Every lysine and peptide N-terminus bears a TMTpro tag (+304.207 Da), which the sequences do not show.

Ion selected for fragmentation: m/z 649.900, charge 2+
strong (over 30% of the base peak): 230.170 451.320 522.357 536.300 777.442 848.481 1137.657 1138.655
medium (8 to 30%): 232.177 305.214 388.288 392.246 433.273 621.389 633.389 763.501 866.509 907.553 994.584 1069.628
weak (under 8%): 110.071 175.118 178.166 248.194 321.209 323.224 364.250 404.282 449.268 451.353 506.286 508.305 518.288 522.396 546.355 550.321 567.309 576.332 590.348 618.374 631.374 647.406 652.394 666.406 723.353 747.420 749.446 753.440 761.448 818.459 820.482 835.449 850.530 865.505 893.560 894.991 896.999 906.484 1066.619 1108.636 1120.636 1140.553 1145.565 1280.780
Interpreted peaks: 451.320 = y1 +K; 522.357 = y2 +A; 763.501 = y4 +IQ; 850.530 = y5 +S; 907.553 = y6 +G; 392.246 = b1 +S; 449.268 = b2 +G; 536.300 = b3 +S; 777.442 = b5 +IQ; 848.481 = b6 +A; 633.389 = y3-NH3; 518.288 = b3-H2O; 631.374 = b4-H2O; 364.250 = a1; 508.305 = a3; 749.446 = a5; 820.482 = a6; 305.214 = whole tag
Leading candidate: SGSIQAK 0.95
Modifications: only the fixed ones
Chemical formula: C44[13C]14H101N11[15N]4O17
Explained intensity: 42%
Bond coverage: 5 of 6
From protein: Nexilin (Nexn, Q7TPW1)
Protein positions: 371-377
Species: Mus musculus
Residues the ladder does not order: I4-Q5

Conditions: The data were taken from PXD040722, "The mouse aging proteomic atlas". Species: Mus musculus. Proteomic atlas of aging across eight mouse tissues (aorta, brain, heart, kidney, liver, lung, gastrocnemius muscle, abdominal skin) from male mice aged 6, 15, 24 and 30 months, with 4 biological replicates per age. Whole-tissue lysates and, for five tissues, a low-soluble protein-enriched fraction were analysed with TMT16plex labelling, so each multiplexed run combines all ages. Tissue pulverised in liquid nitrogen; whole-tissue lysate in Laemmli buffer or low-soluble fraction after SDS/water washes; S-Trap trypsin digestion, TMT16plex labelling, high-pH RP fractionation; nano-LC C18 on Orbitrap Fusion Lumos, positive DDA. Digestion enzyme: trypsin. Spectrometer: Orbitrap Fusion Lumos.